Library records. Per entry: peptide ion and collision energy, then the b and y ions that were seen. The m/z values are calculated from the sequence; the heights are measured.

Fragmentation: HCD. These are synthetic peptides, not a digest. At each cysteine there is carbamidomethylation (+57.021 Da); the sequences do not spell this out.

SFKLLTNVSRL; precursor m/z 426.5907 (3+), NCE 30
- 132.102 13 <y1>
- 235.108 9 <b2>
- 288.203 9 <y2>
- 363.203 4 <b3>
- 375.235 100 <y3>
- 458.285 9 <y8++>
- 474.303 61 <y4>
- 476.287 30 <b4>
- 522.332 17 <y9++>
- 588.346 52 <y5>
- 589.371 26 <b5>
- 595.866 9 <y10++>
- 689.394 17 <y6>
- 802.478 13 <y7>
- 804.461 9 <b7>
- 915.562 9 <y8>

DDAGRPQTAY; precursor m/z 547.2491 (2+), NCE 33
- 182.081 100 <y1>
- 231.061 70 <b2>
- 253.118 25 <y2>
- 302.098 11 <b3>
- 354.166 3 <y3>
- 370.670 4 <b7++>
- 421.194 18 <b8++>
- 456.712 6 <b9++>
- 515.221 38 <b5>
- 579.277 7 <y5>
- 735.378 5 <y6>
- 740.332 40 <b7>
- 792.400 57 <y7>
- 841.380 42 <b8>
- 863.437 57 <y8>
- 912.417 56 <b9>

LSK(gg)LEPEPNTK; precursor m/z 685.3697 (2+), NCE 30
- 147.113 2 <y1>
- 201.123 1 <b2>
- 248.160 4 <y2>
- 362.203 1 <y3>
- 443.261 13 <b3>
- 459.256 49 <y4>
- 556.345 7 <b4>
- 585.312 10 <y9++>
- 588.299 2 <y5>
- 628.828 10 <y10++>
- 685.352 100 <y6>
- 814.394 19 <y7>
- 911.483 4 <b7>
- 927.478 27 <y8>
- 1169.616 3 <y9>
- 1256.648 2 <y10>

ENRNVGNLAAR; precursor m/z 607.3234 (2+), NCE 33
- 175.119 30 <y1>
- 246.156 5 <y2>
- 317.193 6 <y3>
- 392.688 3 <b7++>
- 400.194 8 <b3>
- 430.277 4 <y4>
- 449.230 5 <b8++>
- 484.749 2 <b9++>
- 485.781 4 <y9++>
- 514.237 3 <b4>
- 542.802 100 <y10++>
- 544.320 4 <y5>
- 601.342 32 <y6>
- 613.305 2 <b5>
- 670.327 2 <b6>
- 700.410 13 <y7>
- 784.370 10 <b7>
- 814.453 22 <y8>
- 897.454 7 <b8>
- 968.491 10 <b9>
- 1039.528 14 <b10>

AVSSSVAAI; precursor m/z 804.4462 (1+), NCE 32
- 132.102 7 <y1>
- 171.113 74 <b2>
- 203.139 20 <y2>
- 258.145 85 <b3>
- 274.176 13 <y3>
- 345.177 41 <b4>
- 432.209 100 <b5>
- 531.277 35 <b6>
- 602.314 43 <b7>
- 673.352 15 <b8>

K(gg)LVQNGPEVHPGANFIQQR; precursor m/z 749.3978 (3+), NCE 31
- 175.119 5 <y1>
- 303.178 3 <y2>
- 356.229 18 <b2>
- 431.236 4 <y3>
- 455.298 24 <b3>
- 490.762 2 <b8++>
- 515.775 33 <y9++>
- 544.320 3 <y4>
- 583.356 4 <b4>
- 584.305 10 <y10++>
- 608.825 6 <b10++>
- 633.839 4 <y11++>
- 691.389 4 <y5>
- 697.399 4 <b5>
- 746.886 11 <y13++>
- 775.397 26 <y14++>
- 805.432 5 <y6>
- 832.419 28 <y15++>
- 876.469 3 <y7>
- 896.448 21 <y16++>
- 933.490 13 <y8>
- 945.982 61 <y17++>
- 1002.524 15 <y18++>
- 1030.543 100 <y9>
- 1079.584 7 <b9>
- 1167.602 16 <y10>
- 1216.643 6 <b10>